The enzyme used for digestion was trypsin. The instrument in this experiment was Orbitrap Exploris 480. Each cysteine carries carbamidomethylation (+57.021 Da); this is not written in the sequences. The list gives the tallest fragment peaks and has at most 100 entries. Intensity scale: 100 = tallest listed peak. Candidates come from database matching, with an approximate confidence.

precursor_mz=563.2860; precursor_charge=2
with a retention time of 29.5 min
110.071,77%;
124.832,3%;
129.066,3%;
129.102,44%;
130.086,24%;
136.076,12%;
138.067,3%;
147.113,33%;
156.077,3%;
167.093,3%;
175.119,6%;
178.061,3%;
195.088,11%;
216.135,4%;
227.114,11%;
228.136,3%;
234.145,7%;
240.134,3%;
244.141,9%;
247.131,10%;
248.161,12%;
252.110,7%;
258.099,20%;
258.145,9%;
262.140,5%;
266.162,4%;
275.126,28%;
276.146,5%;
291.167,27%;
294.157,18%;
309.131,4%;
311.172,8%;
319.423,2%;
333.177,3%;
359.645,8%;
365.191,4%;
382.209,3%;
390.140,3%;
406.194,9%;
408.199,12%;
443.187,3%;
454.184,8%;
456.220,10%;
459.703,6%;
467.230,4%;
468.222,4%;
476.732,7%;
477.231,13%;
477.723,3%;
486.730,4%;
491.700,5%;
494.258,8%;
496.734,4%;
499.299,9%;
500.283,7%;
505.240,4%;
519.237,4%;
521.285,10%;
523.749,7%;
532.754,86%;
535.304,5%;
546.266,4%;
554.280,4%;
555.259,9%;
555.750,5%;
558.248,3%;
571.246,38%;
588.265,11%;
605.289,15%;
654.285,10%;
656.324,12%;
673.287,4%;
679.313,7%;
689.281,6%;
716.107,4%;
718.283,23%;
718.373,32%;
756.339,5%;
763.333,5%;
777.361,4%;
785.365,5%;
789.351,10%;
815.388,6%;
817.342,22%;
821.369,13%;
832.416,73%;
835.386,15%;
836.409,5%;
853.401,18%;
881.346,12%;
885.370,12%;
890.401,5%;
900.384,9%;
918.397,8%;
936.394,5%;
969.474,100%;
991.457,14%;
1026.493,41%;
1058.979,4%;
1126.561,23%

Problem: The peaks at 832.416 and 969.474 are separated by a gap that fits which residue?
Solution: The distance between the peaks is 137.058, which fits the residue mass of histidine (H), 137.059.

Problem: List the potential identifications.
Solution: VGHNLQADGSK, probability 99%

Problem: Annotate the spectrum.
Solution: {"y1": 147.113, "y2": 234.145, "y3": 291.167, "y4": 406.194, "y5": 477.231, "y6": 605.289, "y7": 718.373, "y8": 832.416, "y9": 969.474, "y10": 1026.493, "b3": 294.157, "b4": 408.199, "b5": 521.285, "y1-NH3": 130.086, "y2-H2O": 216.135, "y6-NH3": 588.265, "y8-NH3": 815.388, "y9-NH3++": 476.732, "y10-NH3++": 505.240, "b3-H2O": 276.146, "a2": 129.102, "a3": 266.162, "p-H2O++": 554.280, "internal GH-CO": 167.093, "internal GH": 195.088, "internal NL": 228.136, "internal HN": 252.110, "internal GHN": 309.131, "internal HNL": 365.191, "imm. H": 110.071}

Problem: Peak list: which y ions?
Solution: y1, y2, y3, y4, y5, y6, y7, y8, y9 and y10.

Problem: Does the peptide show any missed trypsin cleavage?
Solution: Zero.

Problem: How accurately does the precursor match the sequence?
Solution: By calculation the m/z is 563.2860, which means an error of 0.0 ppm.

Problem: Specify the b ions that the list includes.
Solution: b3, b4 and b5.